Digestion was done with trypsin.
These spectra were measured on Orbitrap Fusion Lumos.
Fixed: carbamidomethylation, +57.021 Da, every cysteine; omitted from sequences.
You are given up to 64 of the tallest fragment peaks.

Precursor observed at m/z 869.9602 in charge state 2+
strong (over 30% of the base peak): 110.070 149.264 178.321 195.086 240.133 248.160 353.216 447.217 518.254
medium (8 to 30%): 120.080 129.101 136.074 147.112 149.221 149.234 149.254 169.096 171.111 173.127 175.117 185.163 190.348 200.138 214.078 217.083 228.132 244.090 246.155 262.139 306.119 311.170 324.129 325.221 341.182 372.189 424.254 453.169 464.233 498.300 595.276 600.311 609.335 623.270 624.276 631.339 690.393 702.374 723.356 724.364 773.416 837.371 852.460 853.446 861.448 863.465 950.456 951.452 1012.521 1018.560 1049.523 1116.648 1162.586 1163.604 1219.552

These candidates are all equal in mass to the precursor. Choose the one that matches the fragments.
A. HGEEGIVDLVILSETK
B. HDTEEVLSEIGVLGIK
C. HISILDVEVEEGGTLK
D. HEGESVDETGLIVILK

It is A, HGEEGIVDLVILSETK. b and y ions with a match: 12 for A, 1 for B, 1 for C and 3 for D.

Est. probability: 0.99
Annotation: 195.086 = b2; 248.160 = y2; 110.070 = immonium H; 837.371 = b8; 1049.523 = b10; 453.169 = b4; 129.101 = y1-H2O; 861.448 = precursor-NH3 2+; 1116.648 = y10; 464.233 = y4; 690.393 = y6; 623.270 = b6; 950.456 = b9; 147.112 = y1; 324.129 = b3; 306.119 = b3-H2O